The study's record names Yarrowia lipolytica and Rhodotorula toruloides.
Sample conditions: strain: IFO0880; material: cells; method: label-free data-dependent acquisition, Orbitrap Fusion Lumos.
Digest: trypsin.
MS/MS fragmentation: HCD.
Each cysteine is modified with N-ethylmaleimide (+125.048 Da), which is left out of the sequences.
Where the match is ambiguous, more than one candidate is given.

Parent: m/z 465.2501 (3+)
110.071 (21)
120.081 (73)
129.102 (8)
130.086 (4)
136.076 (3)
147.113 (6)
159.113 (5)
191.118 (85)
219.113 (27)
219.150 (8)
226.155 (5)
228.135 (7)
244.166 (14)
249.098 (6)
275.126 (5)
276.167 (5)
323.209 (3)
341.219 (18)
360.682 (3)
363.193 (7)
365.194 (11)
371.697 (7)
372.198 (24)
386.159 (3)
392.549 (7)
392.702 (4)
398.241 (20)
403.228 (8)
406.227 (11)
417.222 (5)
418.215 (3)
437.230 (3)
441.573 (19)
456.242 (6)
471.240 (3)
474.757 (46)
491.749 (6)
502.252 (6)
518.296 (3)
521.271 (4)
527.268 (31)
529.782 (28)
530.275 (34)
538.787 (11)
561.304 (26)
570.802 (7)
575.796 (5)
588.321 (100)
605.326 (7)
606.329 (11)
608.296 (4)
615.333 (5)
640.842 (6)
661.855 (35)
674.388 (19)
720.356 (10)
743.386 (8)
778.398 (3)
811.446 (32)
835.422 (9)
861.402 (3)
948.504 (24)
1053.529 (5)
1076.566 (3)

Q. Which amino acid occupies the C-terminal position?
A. Lysine (K)

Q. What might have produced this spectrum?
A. {"AFVQHHLYGPPK": 0.99}

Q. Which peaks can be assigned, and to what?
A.
imm H	110.07
imm F	120.08
y1-H2O+	129.10
y1-NH3+	130.09
imm Y	136.08
y1+	147.11
a2+	191.12
b2+	219.11
y2-H2O+	226.16
VQ internal	228.14
y2+	244.17
HH internal	275.13
y3-H2O+	323.21
y3+	341.22
b6++	360.68
VQH internal	365.19
y10+++	392.55
y4+	398.24
y7++	406.23
b7++	417.22
y11+++	441.57
y8++	474.76
VQHH internal	502.25
b9++	527.27
y9-NH3++	530.28
y9++	538.79
y5+	561.30
b10++	575.80
y10++	588.32
y11++	661.86
y6+	674.39
b6+	720.36
y7+	811.45
y8+	948.50
b9+	1053.53
y9+	1076.57